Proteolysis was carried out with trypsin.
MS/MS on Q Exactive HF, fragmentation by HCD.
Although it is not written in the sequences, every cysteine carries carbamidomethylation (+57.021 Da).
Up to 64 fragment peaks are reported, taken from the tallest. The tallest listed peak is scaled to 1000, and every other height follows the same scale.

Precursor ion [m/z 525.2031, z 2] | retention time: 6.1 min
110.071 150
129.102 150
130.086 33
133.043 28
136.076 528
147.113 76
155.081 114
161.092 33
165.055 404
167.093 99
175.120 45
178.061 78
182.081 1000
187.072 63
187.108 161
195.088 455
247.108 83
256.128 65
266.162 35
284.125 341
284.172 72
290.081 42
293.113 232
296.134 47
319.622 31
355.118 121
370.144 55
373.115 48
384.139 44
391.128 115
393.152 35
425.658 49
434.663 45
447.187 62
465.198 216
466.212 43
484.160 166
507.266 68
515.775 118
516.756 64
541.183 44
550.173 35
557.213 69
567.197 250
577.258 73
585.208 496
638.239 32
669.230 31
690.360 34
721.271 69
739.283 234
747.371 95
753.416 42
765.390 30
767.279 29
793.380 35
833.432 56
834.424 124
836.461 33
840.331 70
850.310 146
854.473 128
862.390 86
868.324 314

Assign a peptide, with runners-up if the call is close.
1. GHCETPGEY (almost certain, 99%)

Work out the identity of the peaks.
[(110.071, "imm H"), (133.043, "imm C(cam)"), (136.076, "imm Y"), (155.081, "int PG"), (167.093, "a(2)"), (182.081, "y(1)"), (187.072, "int GE"), (195.088, "b(2)"), (256.128, "int TPG"), (284.125, "int PGE"), (290.081, "int CE"), (293.113, "y(2)-H2O"), (355.118, "b(3)"), (370.144, "b(7) 2+"), (373.115, "int CET-H2O"), (391.128, "int CET"), (425.658, "b(8)-H2O 2+"), (434.663, "b(8) 2+"), (447.187, "y(4)-H2O"), (465.198, "y(4)"), (484.160, "b(4)"), (557.213, "a(5)"), (567.197, "b(5)-H2O"), (585.208, "b(5)"), (721.271, "b(7)-H2O"), (739.283, "b(7)"), (840.331, "a(8)"), (850.310, "b(8)-H2O"), (868.324, "b(8)")]

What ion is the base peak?
The ion y(1) gives the peak at m/z 182.081; it corresponds to the last residue (Y), charge 1+.

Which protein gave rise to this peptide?
Fibrinogen beta chain (F2P81_018044, A0A6A4S8Q9), residues 337 to 345 (not unique: other genes encoding it, 2).

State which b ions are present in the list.
b2, b3, b4, b5, b7 and b8.